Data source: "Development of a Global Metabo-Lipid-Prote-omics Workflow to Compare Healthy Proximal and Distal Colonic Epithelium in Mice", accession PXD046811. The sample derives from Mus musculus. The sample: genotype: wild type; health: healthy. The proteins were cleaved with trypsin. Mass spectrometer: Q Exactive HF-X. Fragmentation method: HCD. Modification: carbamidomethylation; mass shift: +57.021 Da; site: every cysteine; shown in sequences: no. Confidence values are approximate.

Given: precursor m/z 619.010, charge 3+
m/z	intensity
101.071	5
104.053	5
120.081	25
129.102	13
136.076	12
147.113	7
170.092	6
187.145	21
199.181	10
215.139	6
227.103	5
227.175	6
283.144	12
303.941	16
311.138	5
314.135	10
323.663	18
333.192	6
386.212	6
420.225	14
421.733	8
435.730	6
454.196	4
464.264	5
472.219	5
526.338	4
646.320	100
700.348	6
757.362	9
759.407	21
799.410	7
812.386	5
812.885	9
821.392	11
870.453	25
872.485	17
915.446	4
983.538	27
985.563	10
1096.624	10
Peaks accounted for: 120.08 (imm. F); 129.10 (y1-H2O); 136.08 (imm. Y); 147.11 (y1); 199.18 (internal IL-CO); 227.10 (internal PE); 227.18 (internal IL); 283.14 (a2); 311.14 (b2); 314.14 (internal PES); 323.66 (y5++); 333.19 (y2); 420.23 (y3); 435.73 (b7++); 646.32 (y5); 700.35 (b5); 759.41 (y6); 799.41 (b6); 870.45 (b7); 872.49 (y7); 983.54 (b8); 985.56 (y8); 1096.62 (b9)
Peptide candidates:
1) FYFKNVAILIPESWK - 99%
Backbone bonds with an ion: 10 of 14 | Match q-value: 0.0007 | Protein: Calcium-activated chloride channel regulator 1 (Clca1, Q9D7Z6) | Residues: 72-86 | Species: Mus musculus | Precursor neutral mass: 1854.008 Da | Residues whose order the peaks leave open: F1-Y2, F3-N5, P11-E12